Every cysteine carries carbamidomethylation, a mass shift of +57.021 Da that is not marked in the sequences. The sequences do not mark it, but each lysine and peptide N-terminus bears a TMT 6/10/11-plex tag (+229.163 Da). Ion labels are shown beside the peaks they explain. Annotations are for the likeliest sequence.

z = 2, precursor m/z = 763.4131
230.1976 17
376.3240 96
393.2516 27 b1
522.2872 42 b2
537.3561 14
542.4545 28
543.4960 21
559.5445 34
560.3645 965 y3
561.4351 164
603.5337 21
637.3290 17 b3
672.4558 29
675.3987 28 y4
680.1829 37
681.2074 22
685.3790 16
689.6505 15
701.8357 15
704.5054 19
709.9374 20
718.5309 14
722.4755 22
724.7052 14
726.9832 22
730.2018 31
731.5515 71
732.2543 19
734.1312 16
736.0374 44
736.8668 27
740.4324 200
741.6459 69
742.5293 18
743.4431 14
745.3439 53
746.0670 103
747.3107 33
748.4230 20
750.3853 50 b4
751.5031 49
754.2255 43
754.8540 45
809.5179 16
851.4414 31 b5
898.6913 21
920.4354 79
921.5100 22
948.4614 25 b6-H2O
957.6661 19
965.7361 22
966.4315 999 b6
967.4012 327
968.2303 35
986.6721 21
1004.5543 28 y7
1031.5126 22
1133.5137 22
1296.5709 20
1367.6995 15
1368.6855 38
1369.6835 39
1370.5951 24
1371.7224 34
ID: YES[+27.9949]LTDPSK (90%)
Modifications: formylation on S3; Formula: C62[13C]8H110N12[15N]2O23; Error: +2.6 ppm; Measured neutral mass: 1524.812 Da; Order not fixed by the main ion series: P7-K9

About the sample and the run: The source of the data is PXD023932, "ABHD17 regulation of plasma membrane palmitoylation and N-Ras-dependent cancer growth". Sample organism: Homo sapiens. The study characterises ABD957, a selective covalent inhibitor of ABHD17 depalmitoylases, and its effects on N-Ras and proteome-wide protein palmitoylation in NRAS-mutant acute myeloid leukemia cells. OCI-AML3 cells were treated with inhibitors (for example ABD957 or Palmostatin M) and metabolically labelled in situ with the alkyne fatty acid probe 17-ODYA. Labelled proteins were then enriched and quantified by LC-MS. Sample details: strain: OCI-AML3; material: cells. The protease here was trypsin. Fragmentation | CID.